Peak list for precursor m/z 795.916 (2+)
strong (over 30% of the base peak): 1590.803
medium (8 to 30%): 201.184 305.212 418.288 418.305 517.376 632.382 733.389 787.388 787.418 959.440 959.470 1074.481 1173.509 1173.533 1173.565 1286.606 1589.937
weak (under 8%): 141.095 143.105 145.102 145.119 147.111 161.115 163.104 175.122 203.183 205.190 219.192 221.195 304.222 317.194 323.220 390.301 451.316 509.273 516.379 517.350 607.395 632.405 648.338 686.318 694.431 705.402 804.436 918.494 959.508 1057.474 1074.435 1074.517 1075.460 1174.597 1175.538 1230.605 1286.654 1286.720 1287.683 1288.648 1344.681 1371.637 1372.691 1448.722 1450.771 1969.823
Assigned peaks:
cleaved tag 305.212
y3 317.194
a1 390.301
b1 418.305
b3 632.382
y7 787.418
b5 804.436
b6 918.494
y9 959.440
y10-NH3 1057.474
y10 1074.481
y11 1173.565
Peptide: [iTRAQ8plex]-IVN[Deamidated]GDNVQEAAR
Posterior probability: 0.99
Not ruled out: -
PTMs: an iTRAQ 8-plex tag on the N-terminus and deamidation on N3 | Elemental formula: C59[13C]7H111N20[15N]O24 | Calculated mass: 1589.8316 Da | Share of listed intensity explained: 26% | Cleavages seen: 6 of 11 | From protein: Glucose-1-phosphate adenylyltransferase (Ahy_A07g031085, A0A445C2T1) | Residues: 484-495 | Protein's organism: Arachis hypogaea | Order not shown by the fragments: G4-D5, V7-E9, A10-R12

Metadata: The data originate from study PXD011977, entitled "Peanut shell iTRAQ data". Sample source (organism): Arachis hypogaea. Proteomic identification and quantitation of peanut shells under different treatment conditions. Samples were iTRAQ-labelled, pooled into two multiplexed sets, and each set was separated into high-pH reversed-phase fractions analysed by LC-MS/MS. The sample: run type: fraction series; material: shell; extract: high-pH reversed-phase peptide fraction; itraq channels: mixed treatment conditions. The digestion used trypsin. For these measurements the instrument was TripleTOF 5600.